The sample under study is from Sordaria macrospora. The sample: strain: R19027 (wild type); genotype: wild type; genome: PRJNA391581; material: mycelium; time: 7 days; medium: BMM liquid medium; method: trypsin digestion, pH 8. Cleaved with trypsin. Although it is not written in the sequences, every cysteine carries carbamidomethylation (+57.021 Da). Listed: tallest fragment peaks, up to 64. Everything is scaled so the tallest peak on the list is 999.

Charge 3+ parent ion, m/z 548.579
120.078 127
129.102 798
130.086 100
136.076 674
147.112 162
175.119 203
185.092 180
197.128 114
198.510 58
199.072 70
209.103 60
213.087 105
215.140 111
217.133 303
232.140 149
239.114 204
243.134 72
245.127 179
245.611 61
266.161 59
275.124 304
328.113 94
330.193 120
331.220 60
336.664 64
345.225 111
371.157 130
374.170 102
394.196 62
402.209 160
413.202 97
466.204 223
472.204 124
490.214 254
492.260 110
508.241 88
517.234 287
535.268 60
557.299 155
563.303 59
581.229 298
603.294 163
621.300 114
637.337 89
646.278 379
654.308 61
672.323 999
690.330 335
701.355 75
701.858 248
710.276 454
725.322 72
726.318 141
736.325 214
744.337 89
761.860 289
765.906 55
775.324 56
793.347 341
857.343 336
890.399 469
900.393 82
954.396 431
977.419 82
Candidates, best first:
#1 HHNTLSPFEDSM[Oxidation]GR, probability 0.99
Calculated monoisotopic mass: 1642.7158 Da
Intensity explained: 51%
Cleavages seen: 10 of 13
Protein: E3 ubiquitin-protein ligase (SMACR_06117, A0A8S8ZZX6)
Location: 231-244
Protein's organism: Sordaria macrospora
Order not fixed by the main ion series: N3-T4, S11-M12
Matched peaks:
b6-18 672.32
y8-64 890.40
y6 710.28
y8 954.40
y6-64 646.28
y7-64 793.35
y7 857.34
b6 690.33
b2 275.12
y5 581.23
y5-64 517.23
b4 490.21
y4 466.20
y1 175.12
b5 603.29
y4-64 402.21
y2 232.14
b3-18 371.16
b4-18 472.20
internal PFE 374.17
b6-18^2 336.66
b7^2 394.20
b4^2 245.61
Probably co-isolated: THTTGSGTYDEM[Oxidation]IGR (3+, m/z 547.91): b2 239.11, y3 345.23, y4 492.26, y5 621.30, y6 736.33